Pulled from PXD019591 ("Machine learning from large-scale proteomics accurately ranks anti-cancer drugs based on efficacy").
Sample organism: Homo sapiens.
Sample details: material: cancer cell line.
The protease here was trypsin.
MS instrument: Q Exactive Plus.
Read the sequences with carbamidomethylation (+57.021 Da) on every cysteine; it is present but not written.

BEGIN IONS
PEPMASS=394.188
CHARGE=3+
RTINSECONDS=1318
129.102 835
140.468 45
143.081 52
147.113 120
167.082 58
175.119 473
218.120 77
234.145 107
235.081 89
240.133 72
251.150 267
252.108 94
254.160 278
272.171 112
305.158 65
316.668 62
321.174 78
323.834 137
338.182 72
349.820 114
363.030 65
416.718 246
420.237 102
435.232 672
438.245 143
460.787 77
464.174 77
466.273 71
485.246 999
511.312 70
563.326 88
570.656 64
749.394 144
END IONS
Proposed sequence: IHT(+79.97)GEKPYR
Probability: 80%
Alternative assignments: LHT(+79.97)GEKPYR (15%)
Mass alone cannot separate the I and L versions.
Interpreted peaks, taking the likeliest candidate: 175.119 = y1+; 218.120 = y3++; 251.150 = b2+; 338.182 = y2+; 416.718 = y7-H3PO4++; 435.232 = y3+; 485.246 = y8-H3PO4++; 563.326 = y4+; 749.394 = y6+